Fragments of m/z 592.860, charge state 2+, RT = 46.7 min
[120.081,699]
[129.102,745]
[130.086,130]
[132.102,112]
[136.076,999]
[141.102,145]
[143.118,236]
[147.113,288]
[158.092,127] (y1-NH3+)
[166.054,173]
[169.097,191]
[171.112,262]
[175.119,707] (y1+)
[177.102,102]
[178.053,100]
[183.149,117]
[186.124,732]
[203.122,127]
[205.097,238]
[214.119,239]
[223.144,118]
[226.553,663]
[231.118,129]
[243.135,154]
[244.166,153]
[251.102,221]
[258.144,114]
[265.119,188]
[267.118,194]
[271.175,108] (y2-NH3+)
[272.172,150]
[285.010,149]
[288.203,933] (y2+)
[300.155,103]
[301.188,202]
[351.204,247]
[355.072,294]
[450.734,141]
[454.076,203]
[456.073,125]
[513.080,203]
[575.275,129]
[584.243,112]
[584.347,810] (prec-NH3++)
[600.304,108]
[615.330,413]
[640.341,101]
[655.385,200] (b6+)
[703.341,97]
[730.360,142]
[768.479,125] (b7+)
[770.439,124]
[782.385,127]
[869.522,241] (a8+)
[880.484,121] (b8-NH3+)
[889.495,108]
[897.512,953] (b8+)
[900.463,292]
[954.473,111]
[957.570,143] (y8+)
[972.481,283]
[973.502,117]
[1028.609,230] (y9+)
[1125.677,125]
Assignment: RAVNTLLEIR - firm
Formula: C51H93N17O15
Matched intensity: 29%
Bonds covered: 6 of 9
From protein: Uncharacterized protein, gamma-carboxymuconolactone decarboxylase subunit like protein (Ferpe_0427, H9UAM4)
Taxon: Fervidobacterium pennivorans
Observed mass: 1183.705 Da

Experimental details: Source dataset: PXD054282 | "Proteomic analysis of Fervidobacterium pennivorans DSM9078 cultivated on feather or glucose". Sample from Fervidobacterium pennivorans DSM 9078. Sample conditions: strain: DSM 9078; genome: CP003260. The digest was prepared with trypsin. Instrument: Orbitrap Exploris 480.